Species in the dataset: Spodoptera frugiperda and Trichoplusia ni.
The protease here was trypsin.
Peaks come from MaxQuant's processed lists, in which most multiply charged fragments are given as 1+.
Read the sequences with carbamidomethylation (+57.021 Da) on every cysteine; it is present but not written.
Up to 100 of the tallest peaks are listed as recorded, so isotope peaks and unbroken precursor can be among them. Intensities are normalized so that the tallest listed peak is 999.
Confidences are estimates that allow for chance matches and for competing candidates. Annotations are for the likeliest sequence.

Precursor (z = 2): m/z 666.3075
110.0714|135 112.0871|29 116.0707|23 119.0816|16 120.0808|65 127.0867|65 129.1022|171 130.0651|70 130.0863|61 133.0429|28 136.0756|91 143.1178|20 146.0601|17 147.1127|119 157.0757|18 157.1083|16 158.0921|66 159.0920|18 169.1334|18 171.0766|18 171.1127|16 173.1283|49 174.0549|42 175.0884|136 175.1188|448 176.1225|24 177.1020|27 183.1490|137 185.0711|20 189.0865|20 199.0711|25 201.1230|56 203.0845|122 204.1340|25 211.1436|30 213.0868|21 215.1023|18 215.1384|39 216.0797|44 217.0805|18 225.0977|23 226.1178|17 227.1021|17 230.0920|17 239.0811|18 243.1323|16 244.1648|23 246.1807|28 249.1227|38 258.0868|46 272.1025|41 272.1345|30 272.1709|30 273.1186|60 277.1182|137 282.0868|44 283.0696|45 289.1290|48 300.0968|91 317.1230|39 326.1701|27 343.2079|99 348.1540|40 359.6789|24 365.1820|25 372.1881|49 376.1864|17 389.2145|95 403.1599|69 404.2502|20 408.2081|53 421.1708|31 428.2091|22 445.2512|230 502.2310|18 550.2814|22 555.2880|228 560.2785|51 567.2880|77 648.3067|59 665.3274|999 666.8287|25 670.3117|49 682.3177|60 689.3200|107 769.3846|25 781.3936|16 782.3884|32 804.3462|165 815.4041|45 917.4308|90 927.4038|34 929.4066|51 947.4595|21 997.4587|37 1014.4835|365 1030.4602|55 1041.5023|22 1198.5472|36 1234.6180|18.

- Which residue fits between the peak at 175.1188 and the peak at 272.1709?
  Between the peaks lies a gap of 97.0521, matching proline (P), for which the residue mass is 97.0528.

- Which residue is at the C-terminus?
  R, that is, arginine.

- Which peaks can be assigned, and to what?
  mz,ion
112.0871,immonium R-NH3
133.0429,immonium C(cam)
157.1083,y1-H2O
158.0921,y1-NH3
175.0884,a2
175.1188,y1
176.1225,y1+i
185.0711,b2-H2O
203.0845,b2
272.1709,y2
343.2079,y3
376.1864,y7-H2O(2+)
555.2880,y5
670.3117,y6
769.3846,y7
929.4066,y8
1030.4602,y9

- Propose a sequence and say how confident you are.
  AMVTCVDPDAPR
How sure: almost certain

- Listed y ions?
  y1, y2, y3, y5, y6, y7, y8 and y9.